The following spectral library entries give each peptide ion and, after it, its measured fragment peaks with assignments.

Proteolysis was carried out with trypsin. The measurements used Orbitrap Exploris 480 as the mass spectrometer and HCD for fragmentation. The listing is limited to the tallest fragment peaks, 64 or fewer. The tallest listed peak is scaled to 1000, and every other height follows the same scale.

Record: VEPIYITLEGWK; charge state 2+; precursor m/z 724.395
1009.534   1000 "y8"
183.149   794 "int(PI-CO)"
211.144   481 "int(PI)"
201.123   409 "a2"
1219.673   395 "y10"
846.471   310 "y7"
229.118   309 "b2"
733.388   301 "y6"
610.340   237 "y10++"
374.207   222 "int(PIY)"
136.076   173 "immonium Y"
1122.618   162 "y9"
390.213   92 "y3"
1020.479   81
632.339   80 "y5"
231.097   79
857.412   79
147.113   66 "y1"
627.324   65
326.172   63 "b3"
519.256   60 "y4"
102.055   54 "immonium E"
487.291   52 "int(PIYI)"
203.102   49
756.365   45
249.159   35 "int(IY-CO)"
887.490   31
588.343   30 "int(PIYIT)"
464.260   30
459.299   29
101.071   29
120.081   28
159.092   27 "immonium W"
129.102   27 "y1-H2O"
333.193   27 "y2"
594.816   25
175.119   24
818.374   24
709.300   24
570.330   24
830.468   24
277.154   23 "int(IY)"
457.249   22
393.225   22
485.241   21
130.087   21 "y1-NH3"
1051.453   20
602.317   20 "b5"
366.129   19
1073.565   19
344.180   18
187.107   18
991.522   17 "y8-H2O"
555.359   17
411.259   16 "a4"
683.407   16
244.094   16
439.252   16 "b4"
294.180   16
233.165   15
817.388   15
1234.564   15
343.161   15
159.112   14
Probability: 0.99

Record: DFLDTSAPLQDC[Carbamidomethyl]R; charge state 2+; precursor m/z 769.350
788.371   1000 "y6"
263.102   442 "b2"
1133.582   437
219.149   396
235.107   390 "a2"
1162.516   362 "y10"
946.440   340 "y8"
120.081   290 "immonium F"
859.408   290 "y7"
247.144   288
1047.489   259 "y9"
1291.651   255
937.462   194
335.149   156 "y2"
790.393   135
1220.617   130
318.181   120
376.186   116 "b3"
1090.567   104
104.053   100
567.297   82
405.212   73
491.212   70 "b4"
750.426   68
1275.601   67 "y11"
932.504   63
1221.604   62
831.452   61
784.460   61
1036.523   61
169.134   59
147.113   59
879.384   58
197.128   58
732.314   58 "b7-H2O"
1144.497   57 "y10-H2O"
592.260   56 "b5"
705.329   53
450.177   53 "y3"
159.076   51 "int(SA)"
217.081   50 "int(DT)"
730.411   49
1083.615   49
1082.611   49
617.328   47
703.363   47
185.092   46
578.228   46 "y4"
1088.613   46
330.166   45 "int(LDT)"
129.102   45
503.281   45
1089.567   44
240.134   40
685.387   37
403.159   36
849.477   36
387.199   36
771.342   35 "y6-NH3"
175.120   34 "y1"
360.193   34
201.123   32
377.215   32
1286.637   32
Probability: 0.99

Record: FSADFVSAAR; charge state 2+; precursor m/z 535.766
120.081   1000 "immonium F"
836.425   600 "y8"
207.112   386 "a2"
923.456   358 "y9"
765.389   341 "y7"
650.362   326 "y6"
404.225   302 "y4"
503.293   272 "y5"
235.107   260 "b2"
689.381   256
217.097   198 "b2-H2O"
443.255   193
143.118   157
169.133   153
129.102   149
175.119   146 "y1"
147.113   126
782.458   105
421.170   103 "b4"
421.734   99
288.135   92 "b3-H2O"
162.091   86
101.071   80
635.385   79
197.128   74
171.113   74
802.469   70
130.086   60
110.071   58
136.075   58
258.144   57 "int(VSA)"
274.102   55 "int(SAD)"
173.129   54
522.305   53
842.468   52
388.254   51
159.076   49 "int(SA)"
709.841   47
933.442   44
709.343   44
701.351   44
487.325   43
919.504   42
905.441   37 "y9-H2O"
201.122   36
102.055   35
700.355   34
263.102   34 "int(DF)"
653.831   34
699.377   33
200.103   33
334.139   32 "int(ADF)"
246.155   32 "y2"
814.453   31
215.139   31
753.374   31
335.170   30
169.097   30
224.139   30
288.202   29
818.419   29 "y8-H2O"
299.061   29
131.081   29 "int(SA-CO)"
159.092   29
Probability: 0.99